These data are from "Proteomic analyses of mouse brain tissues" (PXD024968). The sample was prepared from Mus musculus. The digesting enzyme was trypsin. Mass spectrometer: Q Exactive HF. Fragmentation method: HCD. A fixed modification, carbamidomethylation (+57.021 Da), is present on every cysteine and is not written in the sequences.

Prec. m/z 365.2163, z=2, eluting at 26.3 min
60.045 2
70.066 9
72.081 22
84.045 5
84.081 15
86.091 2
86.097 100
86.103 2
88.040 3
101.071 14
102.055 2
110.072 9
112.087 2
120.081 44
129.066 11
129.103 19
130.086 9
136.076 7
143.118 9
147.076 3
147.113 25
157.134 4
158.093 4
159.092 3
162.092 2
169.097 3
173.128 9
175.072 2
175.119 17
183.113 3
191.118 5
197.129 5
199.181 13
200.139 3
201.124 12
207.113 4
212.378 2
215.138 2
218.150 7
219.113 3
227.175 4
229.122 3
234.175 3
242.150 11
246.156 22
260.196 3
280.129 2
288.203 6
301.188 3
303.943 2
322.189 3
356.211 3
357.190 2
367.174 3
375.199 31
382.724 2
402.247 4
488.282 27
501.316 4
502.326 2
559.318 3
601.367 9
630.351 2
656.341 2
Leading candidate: GALLEAR - favoured
Observed mass: 728.418 Da
Annotated peaks:
60.045 2 ?
70.066 9 ?
72.081 22 ?
84.045 5 immonium E-H2O
84.081 15 ?
86.091 2 ?
86.097 100 immonium L/I
86.103 2 ?
88.040 3 ?
101.071 14 a2
102.055 2 immonium E
110.072 9 ?
112.087 2 immonium R-NH3
120.081 44 ?
129.066 11 b2
129.103 19 ?
130.086 9 ?
136.076 7 ?
143.118 9 ?
147.076 3 ?
147.113 25 ?
157.134 4 ?
158.093 4 y1-NH3
159.092 3 ?
162.092 2 ?
169.097 3 ?
173.128 9 ?
175.072 2 ?
175.119 17 y1
183.113 3 ?
191.118 5 ?
197.129 5 ?
199.181 13 int(LL-CO)
200.139 3 ?
201.124 12 ?
207.113 4 ?
212.378 2 ?
215.138 2 ?
218.150 7 ?
219.113 3 ?
227.175 4 int(LL)
229.122 3 ?
234.175 3 ?
242.150 11 b3
246.156 22 y2
260.196 3 ?
280.129 2 ?
288.203 6 ?
301.188 3 y5^2
303.943 2 ?
322.189 3 ?
356.211 3 p-H2O^2
357.190 2 y3-H2O
367.174 3 ?
375.199 31 y3
382.724 2 ?
402.247 4 ?
488.282 27 y4
501.316 4 ?
502.326 2 ?
559.318 3 ?
601.367 9 y5
630.351 2 ?
656.341 2 ?